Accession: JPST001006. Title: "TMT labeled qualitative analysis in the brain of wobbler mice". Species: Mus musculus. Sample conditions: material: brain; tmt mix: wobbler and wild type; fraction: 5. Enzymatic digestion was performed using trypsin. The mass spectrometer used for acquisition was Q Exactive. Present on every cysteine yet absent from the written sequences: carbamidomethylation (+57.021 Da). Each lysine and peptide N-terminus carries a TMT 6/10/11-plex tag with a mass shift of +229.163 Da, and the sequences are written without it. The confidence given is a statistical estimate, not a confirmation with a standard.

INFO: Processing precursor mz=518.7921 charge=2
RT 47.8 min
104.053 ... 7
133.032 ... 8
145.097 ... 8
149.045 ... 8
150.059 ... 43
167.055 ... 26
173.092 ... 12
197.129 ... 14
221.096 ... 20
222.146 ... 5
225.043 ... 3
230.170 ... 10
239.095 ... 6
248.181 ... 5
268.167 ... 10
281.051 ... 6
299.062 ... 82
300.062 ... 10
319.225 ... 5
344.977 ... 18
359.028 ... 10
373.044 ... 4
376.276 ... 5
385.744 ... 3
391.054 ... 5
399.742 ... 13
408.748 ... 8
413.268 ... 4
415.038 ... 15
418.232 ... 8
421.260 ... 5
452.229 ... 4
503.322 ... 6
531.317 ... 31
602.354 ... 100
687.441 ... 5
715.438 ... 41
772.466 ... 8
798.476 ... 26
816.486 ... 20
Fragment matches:
ion	m/z
y1	150.059
y2	221.096
b2	418.232
b3	531.317
b4	602.354
b5	715.438
b6	816.486
b6-H2O	798.476
a3	503.322
a5	687.441
TA-CO internal	145.097
TA internal	173.092
imm(M)	104.053
whole tag	230.170
Possible peptides:
* MGLALTAM (0.99)
Modified residues: only the fixed ones
Calculated monoisotopic mass: 1035.5660 Da
Mass error: +3.5 ppm
Explained intensity: 54%
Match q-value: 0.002
Source protein: Small glutamine-rich tetratricopeptide repeat-containing protein beta (Sgtb, Q8VD33)
Position in protein: 159-166
Species: Mus musculus
Peptide ends: one end was not made by the enzyme
Stretches of unproven order: M1-G2